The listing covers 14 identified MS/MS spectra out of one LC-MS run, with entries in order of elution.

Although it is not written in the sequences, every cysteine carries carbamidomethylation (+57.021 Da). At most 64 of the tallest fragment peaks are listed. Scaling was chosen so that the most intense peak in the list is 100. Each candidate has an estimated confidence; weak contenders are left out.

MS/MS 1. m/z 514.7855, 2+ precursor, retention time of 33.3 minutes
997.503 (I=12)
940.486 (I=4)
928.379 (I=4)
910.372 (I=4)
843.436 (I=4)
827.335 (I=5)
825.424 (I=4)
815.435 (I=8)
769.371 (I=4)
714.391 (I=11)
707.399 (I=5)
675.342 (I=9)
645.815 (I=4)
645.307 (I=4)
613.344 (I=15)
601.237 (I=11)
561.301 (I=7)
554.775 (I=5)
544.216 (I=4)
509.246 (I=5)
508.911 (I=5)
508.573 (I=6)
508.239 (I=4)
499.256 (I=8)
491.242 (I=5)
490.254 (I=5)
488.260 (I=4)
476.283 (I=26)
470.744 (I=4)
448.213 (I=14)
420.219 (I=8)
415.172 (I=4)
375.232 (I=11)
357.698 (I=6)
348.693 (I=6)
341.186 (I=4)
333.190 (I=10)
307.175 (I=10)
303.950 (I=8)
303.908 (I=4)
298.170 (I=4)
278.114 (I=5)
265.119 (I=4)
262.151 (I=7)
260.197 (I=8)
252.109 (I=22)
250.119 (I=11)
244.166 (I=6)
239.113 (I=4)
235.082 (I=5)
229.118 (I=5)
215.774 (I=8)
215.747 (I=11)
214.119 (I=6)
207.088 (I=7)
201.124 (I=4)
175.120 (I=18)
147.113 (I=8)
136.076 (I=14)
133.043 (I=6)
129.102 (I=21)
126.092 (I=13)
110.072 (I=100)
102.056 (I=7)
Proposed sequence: LDEAPKDIK - 0.90
Bonds covered: 3 of 8; Species: Mus musculus
Fragment assignments: immonium E 102.06, y1-H2O 129.10, y1 147.11, a2 201.12, b2 229.12, y2 260.20, b5-H2O 508.24, b7 769.37
Another precursor seems to contribute: HRVIGSGCNLDSAR (3+, m/z 514.59): y1 175.12, y3 333.19, y4 448.21, y5 561.30, y6 675.34, b7 707.40

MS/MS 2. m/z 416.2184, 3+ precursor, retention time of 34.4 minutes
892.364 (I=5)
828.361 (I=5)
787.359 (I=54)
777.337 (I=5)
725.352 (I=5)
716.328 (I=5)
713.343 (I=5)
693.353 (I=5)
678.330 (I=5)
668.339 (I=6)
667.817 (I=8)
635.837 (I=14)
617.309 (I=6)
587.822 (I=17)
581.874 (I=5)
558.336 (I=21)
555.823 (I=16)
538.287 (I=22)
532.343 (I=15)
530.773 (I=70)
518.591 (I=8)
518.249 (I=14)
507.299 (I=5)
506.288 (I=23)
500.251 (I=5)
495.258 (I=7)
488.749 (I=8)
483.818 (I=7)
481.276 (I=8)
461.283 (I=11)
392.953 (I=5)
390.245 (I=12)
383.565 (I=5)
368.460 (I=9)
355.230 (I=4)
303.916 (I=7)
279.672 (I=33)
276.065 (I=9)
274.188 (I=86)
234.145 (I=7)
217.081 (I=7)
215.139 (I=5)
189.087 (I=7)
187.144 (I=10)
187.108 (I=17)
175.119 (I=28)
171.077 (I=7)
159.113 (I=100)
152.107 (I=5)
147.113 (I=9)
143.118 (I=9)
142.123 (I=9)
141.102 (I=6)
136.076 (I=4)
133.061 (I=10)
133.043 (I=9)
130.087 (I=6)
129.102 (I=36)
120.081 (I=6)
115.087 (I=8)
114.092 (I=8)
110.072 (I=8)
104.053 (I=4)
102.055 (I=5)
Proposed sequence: SVASREEVDVR - 0.90
Bonds covered: 4 of 10; Species: Mus musculus
Fragment assignments: immonium E 102.06, a2 159.11, y1 175.12, b2 187.11, y2 274.19, y8 2+ 495.26, y9 2+ 530.77

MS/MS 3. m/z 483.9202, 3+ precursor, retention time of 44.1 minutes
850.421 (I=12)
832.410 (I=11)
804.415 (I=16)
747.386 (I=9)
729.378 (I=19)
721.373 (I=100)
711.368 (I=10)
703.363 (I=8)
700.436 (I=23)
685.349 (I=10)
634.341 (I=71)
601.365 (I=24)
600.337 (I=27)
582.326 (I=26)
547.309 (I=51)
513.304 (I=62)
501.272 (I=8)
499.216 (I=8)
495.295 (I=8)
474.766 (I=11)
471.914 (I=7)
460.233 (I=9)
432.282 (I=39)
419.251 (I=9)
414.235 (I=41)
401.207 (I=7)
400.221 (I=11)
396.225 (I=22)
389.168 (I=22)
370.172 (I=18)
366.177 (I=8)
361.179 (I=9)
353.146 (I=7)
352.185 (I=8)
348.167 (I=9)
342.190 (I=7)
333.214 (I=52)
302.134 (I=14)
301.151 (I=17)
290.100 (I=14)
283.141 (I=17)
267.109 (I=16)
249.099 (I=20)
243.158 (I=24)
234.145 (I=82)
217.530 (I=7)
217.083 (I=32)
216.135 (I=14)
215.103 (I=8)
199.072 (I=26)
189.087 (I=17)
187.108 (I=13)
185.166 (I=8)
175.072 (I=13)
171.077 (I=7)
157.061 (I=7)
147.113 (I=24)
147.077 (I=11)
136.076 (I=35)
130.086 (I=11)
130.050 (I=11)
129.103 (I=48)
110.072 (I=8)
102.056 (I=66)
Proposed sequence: DGKLVSESSDVVSK - 0.99
Bonds covered: 11 of 13; Species: Mus musculus
Fragment assignments: immonium E 102.06, y1-H2O 129.10, y1-NH3 130.09, internal SS-CO 147.08, y1 147.11, internal SS-H2O 157.06, internal SS 175.07, internal VS 187.11, internal SE-CO 189.09, internal SE-H2O 199.07, internal DV 215.10, y2-H2O 216.14, internal SE 217.08, y2 234.15, b3-H2O 283.14, internal SSD 290.10, b3 301.15, internal SDV 302.13, y3 333.21, y7-H2O 2+ 352.19, internal SSDV 389.17, b4-H2O 396.23, internal SDVV 401.21, b4 414.24, y4 432.28, b5-H2O 495.30, b5 513.30, y5 547.31, b6-H2O 582.33, b6 600.34, y6 634.34, y7-H2O 703.36, b7-H2O 711.37, y7 721.37, b7 729.38, y8-H2O 832.41, y8 850.42

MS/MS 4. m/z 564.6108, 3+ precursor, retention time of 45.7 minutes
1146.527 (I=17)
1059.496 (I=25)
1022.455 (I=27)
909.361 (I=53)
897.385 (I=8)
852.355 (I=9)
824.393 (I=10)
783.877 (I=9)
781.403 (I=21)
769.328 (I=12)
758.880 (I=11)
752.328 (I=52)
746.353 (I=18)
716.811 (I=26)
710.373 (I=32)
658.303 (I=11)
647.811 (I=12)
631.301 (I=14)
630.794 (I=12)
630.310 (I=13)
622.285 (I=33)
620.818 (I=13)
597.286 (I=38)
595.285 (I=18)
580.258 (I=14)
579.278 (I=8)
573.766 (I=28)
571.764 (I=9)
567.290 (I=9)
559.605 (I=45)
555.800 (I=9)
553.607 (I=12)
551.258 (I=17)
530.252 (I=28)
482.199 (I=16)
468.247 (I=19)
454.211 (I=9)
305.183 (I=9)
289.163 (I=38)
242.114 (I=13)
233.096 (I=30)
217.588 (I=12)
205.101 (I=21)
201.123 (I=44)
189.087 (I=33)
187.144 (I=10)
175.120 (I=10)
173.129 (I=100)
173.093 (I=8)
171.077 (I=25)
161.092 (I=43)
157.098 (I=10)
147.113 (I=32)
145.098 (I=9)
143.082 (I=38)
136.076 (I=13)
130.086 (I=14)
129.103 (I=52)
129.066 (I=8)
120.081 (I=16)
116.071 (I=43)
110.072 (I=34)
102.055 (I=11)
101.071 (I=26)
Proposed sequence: TVTMISPEDEQKGEK - 0.90
Bonds covered: 5 of 14
Fragment assignments: immonium Q 101.07, immonium E 102.06, y1-H2O 129.10, y1-NH3 130.09, y1 147.11, a2 173.13, b2 201.12, y9 2+ 530.25, y10 2+ 573.77, y11 2+ 630.31, y13 2+ 746.35, y9 1059.50, y10 1146.53
Another precursor seems to contribute: QGTFHSQQALEYGTK (3+, m/z 565.61): y3 305.18, y4 468.25, y5 597.29, y6 710.37

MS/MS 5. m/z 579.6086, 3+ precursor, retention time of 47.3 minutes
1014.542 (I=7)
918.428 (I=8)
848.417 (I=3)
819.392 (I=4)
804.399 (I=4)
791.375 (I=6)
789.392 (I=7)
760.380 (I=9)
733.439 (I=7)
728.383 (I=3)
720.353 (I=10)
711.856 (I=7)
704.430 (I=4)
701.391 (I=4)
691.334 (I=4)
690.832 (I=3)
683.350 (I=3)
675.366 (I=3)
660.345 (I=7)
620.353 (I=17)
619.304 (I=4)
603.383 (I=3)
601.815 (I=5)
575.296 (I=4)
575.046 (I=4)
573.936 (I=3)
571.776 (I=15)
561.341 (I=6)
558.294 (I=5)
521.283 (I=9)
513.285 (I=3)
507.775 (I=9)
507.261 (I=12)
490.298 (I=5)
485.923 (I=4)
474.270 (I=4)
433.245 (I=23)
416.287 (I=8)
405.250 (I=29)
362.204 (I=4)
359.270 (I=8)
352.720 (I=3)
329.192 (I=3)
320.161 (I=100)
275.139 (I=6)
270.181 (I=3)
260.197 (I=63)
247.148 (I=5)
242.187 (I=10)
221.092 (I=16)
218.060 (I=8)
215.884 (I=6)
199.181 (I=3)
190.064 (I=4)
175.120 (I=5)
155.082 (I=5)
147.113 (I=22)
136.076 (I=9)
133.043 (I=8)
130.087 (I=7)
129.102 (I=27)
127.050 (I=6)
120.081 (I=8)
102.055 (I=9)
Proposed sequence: CGPGYSTPLEAM[Oxidation]KGPR - 0.90
Bonds covered: 10 of 15; Species: Mus musculus
Fragment assignments: immonium E 102.06, a1 133.04, immonium Y 136.08, y1 175.12, a2 190.06, b2 218.06, y3 329.19, y14 3+ 507.26, y9 2+ 507.78, y10 2+ 558.29, p-NH3 3+ 573.94, y11 2+ 601.82, y6 675.37, y12 2+ 683.35, y13 2+ 711.86, y14-CH4SO 2+ 728.38, y14 2+ 760.38, y7 804.40, y9 1014.54

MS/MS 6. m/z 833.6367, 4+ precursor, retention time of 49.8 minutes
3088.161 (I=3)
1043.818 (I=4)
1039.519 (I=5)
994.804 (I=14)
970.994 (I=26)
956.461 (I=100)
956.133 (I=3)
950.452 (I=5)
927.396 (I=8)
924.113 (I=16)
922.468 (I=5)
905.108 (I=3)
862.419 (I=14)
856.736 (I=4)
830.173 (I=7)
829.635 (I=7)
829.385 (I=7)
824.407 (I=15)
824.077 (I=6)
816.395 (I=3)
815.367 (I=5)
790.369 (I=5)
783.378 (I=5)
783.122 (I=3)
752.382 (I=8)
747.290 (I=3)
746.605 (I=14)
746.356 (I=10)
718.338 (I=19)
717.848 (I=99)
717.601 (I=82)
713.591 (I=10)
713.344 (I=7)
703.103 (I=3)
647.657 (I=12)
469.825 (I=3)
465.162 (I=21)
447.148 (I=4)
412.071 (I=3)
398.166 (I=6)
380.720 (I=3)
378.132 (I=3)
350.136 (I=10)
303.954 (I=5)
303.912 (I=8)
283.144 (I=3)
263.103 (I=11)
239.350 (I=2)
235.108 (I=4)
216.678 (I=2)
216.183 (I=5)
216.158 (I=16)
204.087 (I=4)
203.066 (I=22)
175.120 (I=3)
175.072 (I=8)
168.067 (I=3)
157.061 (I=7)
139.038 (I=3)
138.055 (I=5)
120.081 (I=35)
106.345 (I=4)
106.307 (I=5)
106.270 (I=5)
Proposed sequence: SDFDPGQDTYQHPPKDSSGQRVDVSPTSQR - 0.90
Bonds covered: 12 of 29; Species: Mus musculus
Fragment assignments: immonium F 120.08, a2 175.07, y1 175.12, b2 203.07, internal DF-CO 235.11, internal DF 263.10, b3 350.14, internal DFD 378.13, internal DPGQ 398.17, b4-H2O 447.15, b4 465.16, y27 4+ 746.36, y27 4+ M+1 746.61, b7 747.29, y14 2+ 752.38, y28 4+ 783.12, y28 4+ M+1 783.38, y22 3+ 824.08, y22 3+ M+1 824.41, p-NH3 4+ 829.39, p-NH3 4+ M+1 829.64, y23 3+ 862.42, y24 3+ 905.11, y17 2+ 922.47, y25 3+ 924.11, y26 3+ 956.46, y18 2+ 970.99, y27 3+ 994.80, y19 2+ 1039.52, y28 3+ 1043.82

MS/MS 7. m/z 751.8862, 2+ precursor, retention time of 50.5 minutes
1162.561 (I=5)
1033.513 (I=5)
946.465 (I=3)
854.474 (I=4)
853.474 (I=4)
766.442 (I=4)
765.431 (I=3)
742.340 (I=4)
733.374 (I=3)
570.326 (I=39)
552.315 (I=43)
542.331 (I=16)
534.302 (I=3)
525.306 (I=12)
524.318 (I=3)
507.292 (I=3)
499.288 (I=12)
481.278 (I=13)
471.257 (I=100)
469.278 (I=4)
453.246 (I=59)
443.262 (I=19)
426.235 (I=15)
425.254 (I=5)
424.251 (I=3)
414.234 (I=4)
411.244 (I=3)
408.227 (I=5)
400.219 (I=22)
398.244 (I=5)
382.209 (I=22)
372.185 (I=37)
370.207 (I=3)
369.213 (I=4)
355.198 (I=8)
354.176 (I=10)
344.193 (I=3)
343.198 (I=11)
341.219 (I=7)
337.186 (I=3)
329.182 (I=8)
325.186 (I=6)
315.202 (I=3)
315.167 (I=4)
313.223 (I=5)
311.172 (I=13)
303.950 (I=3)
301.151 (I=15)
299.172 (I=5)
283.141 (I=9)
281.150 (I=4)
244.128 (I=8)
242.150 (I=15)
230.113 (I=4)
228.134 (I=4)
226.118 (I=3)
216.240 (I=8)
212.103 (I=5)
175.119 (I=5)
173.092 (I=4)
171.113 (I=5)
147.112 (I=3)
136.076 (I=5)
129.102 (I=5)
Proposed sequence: ALGVESGGGLSQYHK - 0.90
Bonds covered: 5 of 14; Species: Mus musculus
Fragment assignments: y1-H2O 129.10, immonium Y 136.08, y1 147.11, b3 242.15, a4 313.22, b4 341.22, y9 946.47, y10 1033.51, y11 1162.56

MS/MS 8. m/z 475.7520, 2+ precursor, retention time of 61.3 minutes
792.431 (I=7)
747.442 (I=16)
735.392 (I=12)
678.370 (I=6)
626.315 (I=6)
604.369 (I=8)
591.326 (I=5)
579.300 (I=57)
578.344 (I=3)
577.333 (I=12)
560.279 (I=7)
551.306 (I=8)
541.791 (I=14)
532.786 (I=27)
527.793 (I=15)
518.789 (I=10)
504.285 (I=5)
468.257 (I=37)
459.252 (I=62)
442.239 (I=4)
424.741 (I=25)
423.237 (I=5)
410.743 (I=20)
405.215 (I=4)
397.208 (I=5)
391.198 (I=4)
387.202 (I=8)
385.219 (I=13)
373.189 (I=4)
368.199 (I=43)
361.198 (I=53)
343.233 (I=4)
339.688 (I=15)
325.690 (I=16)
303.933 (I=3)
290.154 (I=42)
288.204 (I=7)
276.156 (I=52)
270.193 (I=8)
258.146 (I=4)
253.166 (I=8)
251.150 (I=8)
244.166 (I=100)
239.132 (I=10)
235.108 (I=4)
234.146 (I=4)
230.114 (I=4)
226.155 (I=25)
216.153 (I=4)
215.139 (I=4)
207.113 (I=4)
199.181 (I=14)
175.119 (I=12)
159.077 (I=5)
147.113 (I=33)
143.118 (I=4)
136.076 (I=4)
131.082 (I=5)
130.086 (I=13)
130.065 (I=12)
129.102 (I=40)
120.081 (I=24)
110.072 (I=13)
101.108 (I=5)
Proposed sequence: ASGMSSLLGK - 0.90
Bonds covered: 3 of 9; Species: Mus musculus
Fragment assignments: immonium K 101.11, y1-H2O 129.10, y1-NH3 130.09, a2 131.08, y1 147.11, b2 159.08, y6 604.37, y8 792.43

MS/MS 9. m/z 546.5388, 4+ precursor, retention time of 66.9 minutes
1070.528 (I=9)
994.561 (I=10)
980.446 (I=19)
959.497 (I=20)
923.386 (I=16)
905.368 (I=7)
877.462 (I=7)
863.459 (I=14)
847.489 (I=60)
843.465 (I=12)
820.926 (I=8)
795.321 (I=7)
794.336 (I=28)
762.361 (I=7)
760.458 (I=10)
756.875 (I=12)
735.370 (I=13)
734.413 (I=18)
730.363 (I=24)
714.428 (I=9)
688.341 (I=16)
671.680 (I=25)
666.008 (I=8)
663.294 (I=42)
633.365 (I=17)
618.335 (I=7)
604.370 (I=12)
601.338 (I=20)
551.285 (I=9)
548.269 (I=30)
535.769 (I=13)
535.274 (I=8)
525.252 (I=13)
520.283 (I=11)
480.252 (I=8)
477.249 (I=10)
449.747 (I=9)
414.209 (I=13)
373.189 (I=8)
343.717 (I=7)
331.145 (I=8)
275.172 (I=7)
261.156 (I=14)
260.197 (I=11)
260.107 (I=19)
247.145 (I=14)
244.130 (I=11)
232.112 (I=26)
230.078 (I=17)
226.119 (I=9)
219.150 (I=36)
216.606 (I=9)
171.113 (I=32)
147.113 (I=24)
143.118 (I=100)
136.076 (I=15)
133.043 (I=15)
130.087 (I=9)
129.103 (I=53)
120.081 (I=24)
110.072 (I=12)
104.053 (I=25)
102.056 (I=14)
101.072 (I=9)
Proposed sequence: AVCVLKGDGPVQGTIHFEQK - 0.99
Bonds covered: 10 of 19; Species: Mus musculus
Fragment assignments: immonium Q 101.07, immonium E 102.06, immonium H 110.07, immonium F 120.08, y1-H2O 129.10, y1-NH3 130.09, immonium C(cam) 133.04, a2 143.12, y1 147.11, b2 171.11, internal GDG 230.08, y2 275.17, b3 331.15, internal CVL 373.19, y8 2+ 480.25, y9-H2O 2+ 535.27, y9-NH3 2+ 535.77, y4 551.29, y17 3+ 618.34, y18 3+ 671.68, y5 688.34, y14 2+ 756.88, y15 2+ 820.93, y16 2+ 877.46, y8 959.50, y9-NH3 1070.53
Another precursor seems to contribute: IDKLMIEMDGTENK (3+, m/z 546.27): y2 261.16, y5 548.27, b5 601.34, y6 663.29, b6 714.43, y7 794.34, b7 843.47

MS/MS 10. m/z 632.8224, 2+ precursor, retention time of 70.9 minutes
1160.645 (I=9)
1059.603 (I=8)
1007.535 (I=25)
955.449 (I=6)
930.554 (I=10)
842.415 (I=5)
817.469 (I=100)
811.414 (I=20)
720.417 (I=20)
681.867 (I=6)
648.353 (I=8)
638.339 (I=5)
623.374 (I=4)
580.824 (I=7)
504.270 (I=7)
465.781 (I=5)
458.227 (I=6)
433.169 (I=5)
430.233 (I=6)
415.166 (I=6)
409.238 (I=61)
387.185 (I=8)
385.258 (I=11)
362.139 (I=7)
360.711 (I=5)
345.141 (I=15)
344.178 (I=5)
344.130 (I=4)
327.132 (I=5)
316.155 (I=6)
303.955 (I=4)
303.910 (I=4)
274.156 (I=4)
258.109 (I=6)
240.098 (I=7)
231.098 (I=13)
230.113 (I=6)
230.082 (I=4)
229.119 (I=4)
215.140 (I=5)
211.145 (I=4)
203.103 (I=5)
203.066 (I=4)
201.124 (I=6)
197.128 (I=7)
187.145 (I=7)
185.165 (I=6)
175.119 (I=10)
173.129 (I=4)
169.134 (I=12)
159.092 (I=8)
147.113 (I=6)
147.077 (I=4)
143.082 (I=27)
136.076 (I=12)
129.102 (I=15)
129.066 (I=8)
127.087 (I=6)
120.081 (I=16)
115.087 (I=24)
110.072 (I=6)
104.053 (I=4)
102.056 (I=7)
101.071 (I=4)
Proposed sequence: EQPVYAMTGLR - 0.90
Bonds covered: 4 of 10; Species: Mus musculus
Fragment assignments: immonium Q 101.07, a1 102.06, immonium M 104.05, immonium Y 136.08, y1 175.12, a2 230.11, b2-H2O 240.10, b2 258.11, y9 2+ 504.27, y6 648.35, y7 811.41, y9 1007.54

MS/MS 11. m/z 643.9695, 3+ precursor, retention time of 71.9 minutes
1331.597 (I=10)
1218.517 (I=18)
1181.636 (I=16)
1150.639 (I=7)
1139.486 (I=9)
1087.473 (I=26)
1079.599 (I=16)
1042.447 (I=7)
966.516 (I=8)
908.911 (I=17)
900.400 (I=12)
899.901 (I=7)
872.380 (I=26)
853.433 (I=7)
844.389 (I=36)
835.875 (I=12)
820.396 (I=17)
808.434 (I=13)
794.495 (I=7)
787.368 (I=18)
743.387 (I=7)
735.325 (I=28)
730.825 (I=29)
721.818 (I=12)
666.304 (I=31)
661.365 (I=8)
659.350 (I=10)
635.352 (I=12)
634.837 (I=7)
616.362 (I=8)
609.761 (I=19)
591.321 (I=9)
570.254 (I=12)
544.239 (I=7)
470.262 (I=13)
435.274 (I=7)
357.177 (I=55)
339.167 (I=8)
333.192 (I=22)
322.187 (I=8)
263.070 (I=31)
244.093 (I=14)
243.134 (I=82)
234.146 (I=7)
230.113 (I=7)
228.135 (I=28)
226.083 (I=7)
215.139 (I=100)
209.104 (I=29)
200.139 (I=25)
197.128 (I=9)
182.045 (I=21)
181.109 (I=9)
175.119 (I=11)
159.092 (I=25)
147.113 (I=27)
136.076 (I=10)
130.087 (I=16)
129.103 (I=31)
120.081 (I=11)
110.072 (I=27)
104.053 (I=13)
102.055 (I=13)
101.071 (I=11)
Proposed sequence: IENLELMSQHGCNAWK - 0.99
Bonds covered: 11 of 15; Species: Mus musculus
Fragment assignments: immonium Q 101.07, immonium E 102.06, immonium M 104.05, immonium H 110.07, y1-H2O 129.10, y1-NH3 130.09, y1 147.11, immonium W 159.09, internal NL-CO 200.14, a2 215.14, internal EN-H2O 226.08, internal NL 228.14, b2 243.13, internal EN 244.09, y2 333.19, b3-H2O 339.17, b3 357.18, b4 470.26, y9 2+ 544.24, y10 2+ 609.76, y11 2+ 666.30, y12-H2O 2+ 721.82, y12 2+ 730.83, y6 735.33, y13 2+ 787.37, y14-NH3 2+ 835.88, y14 2+ 844.39, y7 872.38, y15-H2O 2+ 899.90, y15-NH3 2+ 900.40, y15 2+ 908.91, y9 1087.47, y10 1218.52, y11 1331.60
Another precursor seems to contribute: HALIIYDDLSK (2+, m/z 644.35): b2 209.10, y2 234.15, b3 322.19, b4 435.27, y7 853.43, y8 966.52, y9 1079.60, y10 1150.64

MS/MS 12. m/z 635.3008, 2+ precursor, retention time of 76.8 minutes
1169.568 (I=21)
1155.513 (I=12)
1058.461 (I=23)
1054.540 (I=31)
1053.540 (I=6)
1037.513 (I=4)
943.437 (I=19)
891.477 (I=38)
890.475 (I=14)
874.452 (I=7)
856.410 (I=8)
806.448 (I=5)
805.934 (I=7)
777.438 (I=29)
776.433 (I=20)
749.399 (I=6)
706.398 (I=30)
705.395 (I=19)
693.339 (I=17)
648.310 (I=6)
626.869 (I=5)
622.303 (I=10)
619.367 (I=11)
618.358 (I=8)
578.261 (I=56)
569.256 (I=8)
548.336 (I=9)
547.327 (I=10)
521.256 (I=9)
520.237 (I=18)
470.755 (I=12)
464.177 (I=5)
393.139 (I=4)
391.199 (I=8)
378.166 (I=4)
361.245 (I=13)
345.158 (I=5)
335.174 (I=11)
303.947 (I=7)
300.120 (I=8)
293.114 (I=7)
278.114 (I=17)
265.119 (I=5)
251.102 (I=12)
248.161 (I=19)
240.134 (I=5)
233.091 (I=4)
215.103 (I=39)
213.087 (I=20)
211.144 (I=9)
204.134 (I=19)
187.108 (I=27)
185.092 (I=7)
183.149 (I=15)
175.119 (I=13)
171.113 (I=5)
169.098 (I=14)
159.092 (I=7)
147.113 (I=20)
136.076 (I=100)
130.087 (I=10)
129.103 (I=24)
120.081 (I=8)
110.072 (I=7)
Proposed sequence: LPDSYATWMGK with an M+1 precursor - 0.90
Bonds covered: 10 of 10
Fragment assignments: y1-H2O 129.10, y1-NH3 130.09, immonium Y 136.08, y1 147.11, immonium W 159.09, a2 183.15, y2-NH3 187.11, y2 204.13, b2 211.14, internal PDS 300.12, y3 335.17, y4 521.26, y10-H2O 2+ 569.26, y10 2+ 578.26, y5 622.30, y6 693.34, y7 856.41, y8 943.44, y9 1058.46, y10 1155.51

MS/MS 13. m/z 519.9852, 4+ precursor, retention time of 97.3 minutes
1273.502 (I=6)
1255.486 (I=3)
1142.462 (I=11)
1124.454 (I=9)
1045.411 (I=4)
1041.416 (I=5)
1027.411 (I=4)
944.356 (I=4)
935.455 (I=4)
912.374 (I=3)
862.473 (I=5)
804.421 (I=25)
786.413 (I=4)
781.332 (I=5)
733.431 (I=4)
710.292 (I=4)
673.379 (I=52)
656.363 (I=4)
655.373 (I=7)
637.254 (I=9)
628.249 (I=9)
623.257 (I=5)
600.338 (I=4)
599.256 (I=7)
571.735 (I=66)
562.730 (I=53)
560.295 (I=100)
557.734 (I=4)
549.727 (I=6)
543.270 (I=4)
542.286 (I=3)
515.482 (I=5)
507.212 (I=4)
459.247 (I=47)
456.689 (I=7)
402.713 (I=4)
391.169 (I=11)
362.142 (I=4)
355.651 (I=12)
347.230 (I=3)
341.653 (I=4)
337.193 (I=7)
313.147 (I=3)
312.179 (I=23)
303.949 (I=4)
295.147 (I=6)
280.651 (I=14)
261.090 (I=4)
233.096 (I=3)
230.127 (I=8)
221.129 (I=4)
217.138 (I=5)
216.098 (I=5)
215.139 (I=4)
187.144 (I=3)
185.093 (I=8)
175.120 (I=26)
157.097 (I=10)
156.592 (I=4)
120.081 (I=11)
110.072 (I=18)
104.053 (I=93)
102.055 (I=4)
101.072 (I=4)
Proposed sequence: PSQMEHAMETMMLTFHR - 0.99
Bonds covered: 13 of 16; Species: Mus musculus
Fragment assignments: immonium Q 101.07, immonium E 102.06, immonium M 104.05, immonium H 110.07, immonium F 120.08, y2 2+ 156.59, a2 157.10, y1 175.12, b2 185.09, internal LT-CO 187.14, internal LT 215.14, internal SQ 216.10, y3 2+ 230.13, internal TM 233.10, internal ME 261.09, y4 2+ 280.65, y2 312.18, b3 313.15, y5 2+ 337.19, b6 2+ 355.65, internal MET 362.14, b7 2+ 391.17, y6 2+ 402.71, b8 2+ 456.69, y3 459.25, p-H2O 4+ 515.48, y4-H2O 542.29, y4-NH3 543.27, y4 560.30, b10-H2O 2+ 562.73, b10 2+ 571.74, b11-H2O 2+ 628.25, b11 2+ 637.25, y5-H2O 655.37, y5 673.38, b6 710.29, b7 781.33, y6-H2O 786.41, y6 804.42, b8 912.37, y7 935.46, b9 1041.42, b10-H2O 1124.45, b10 1142.46, b11-H2O 1255.49, b11 1273.50

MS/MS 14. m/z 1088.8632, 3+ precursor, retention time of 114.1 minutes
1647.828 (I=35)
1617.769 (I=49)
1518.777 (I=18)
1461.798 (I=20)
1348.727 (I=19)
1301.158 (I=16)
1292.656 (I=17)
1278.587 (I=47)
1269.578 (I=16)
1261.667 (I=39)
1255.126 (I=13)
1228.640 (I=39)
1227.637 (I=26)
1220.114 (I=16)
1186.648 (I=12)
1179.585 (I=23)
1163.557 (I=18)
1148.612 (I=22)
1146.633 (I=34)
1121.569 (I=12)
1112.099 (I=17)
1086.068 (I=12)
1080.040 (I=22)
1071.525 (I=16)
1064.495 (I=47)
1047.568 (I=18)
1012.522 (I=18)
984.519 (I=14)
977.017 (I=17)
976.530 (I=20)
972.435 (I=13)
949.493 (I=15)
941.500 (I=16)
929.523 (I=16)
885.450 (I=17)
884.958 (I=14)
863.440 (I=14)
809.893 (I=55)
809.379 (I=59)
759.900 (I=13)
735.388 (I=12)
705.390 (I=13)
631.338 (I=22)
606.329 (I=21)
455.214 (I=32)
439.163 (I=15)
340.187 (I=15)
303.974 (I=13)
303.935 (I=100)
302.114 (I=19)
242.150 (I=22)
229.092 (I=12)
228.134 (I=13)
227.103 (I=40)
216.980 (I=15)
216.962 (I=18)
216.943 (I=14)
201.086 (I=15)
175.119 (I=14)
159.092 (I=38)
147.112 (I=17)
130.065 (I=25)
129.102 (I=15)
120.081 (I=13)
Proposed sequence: IQLWGHQIAVDWAEPEIDVDEDVMQTVK - 0.90
Bonds covered: 15 of 27; Species: Mus musculus
Fragment assignments: y1-H2O 129.10, y1 147.11, immonium W 159.09, b2 242.15, internal PEI 340.19, internal PEID 455.21, y5 606.33, b11 2+ 631.34, y6 705.39, b6 735.39, b13 2+ 759.90, y14 2+ 809.38, b7 863.44, b8 976.53, b9 1047.57, y9 1064.50, b10 1146.63, y10 1163.56, b11 1261.67, y11 1278.59, b13 1518.78, y14 1617.77, b14 1647.83

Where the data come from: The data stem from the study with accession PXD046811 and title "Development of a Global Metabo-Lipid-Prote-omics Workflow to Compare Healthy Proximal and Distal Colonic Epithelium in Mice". The sample comes from Mus musculus. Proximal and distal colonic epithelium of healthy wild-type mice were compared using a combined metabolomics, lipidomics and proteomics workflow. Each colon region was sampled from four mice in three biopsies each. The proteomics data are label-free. Sample details: genotype: wild type; health: healthy. Proteins were digested with trypsin. Recorded with HCD fragmentation (instrument: Q Exactive HF-X).